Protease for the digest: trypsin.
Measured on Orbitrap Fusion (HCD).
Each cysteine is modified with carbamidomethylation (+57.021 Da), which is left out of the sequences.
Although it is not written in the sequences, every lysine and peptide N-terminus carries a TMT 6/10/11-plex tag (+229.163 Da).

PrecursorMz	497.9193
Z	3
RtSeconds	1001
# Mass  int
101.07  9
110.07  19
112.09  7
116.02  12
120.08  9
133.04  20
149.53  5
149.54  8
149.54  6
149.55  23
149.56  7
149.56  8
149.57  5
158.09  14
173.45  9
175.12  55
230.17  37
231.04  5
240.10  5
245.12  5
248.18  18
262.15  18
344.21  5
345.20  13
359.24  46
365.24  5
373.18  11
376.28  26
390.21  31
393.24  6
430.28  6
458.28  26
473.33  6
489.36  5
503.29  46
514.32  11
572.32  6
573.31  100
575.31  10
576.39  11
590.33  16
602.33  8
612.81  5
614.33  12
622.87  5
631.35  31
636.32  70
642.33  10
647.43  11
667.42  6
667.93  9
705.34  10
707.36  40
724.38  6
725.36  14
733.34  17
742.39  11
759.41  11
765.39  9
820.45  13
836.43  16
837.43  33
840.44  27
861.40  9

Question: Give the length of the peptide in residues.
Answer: The peptide is 10 residues long.

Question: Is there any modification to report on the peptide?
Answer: Modifications to report: none.

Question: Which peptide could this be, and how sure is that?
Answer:
#1 DLDCQQLQSR 99%

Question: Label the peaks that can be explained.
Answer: 101.07 is imm Q | 112.09 is imm R-NH3 | 133.04 is imm C(cam) | 158.09 is y1-NH3 | 175.12 is y1 | 230.17 is cleaved tag | 245.12 is y2-NH3 | 262.15 is y2 | 345.20 is b1 | 373.18 is y3-NH3 | 390.21 is y3 | 430.28 is a2 | 458.28 is b2 | 503.29 is y4 | 573.31 is b3 | 614.33 is y5-NH3 | 631.35 is y5 | 705.34 is a4 | 733.34 is b4 | 742.39 is y6-NH3 | 759.41 is y6 | 861.40 is b5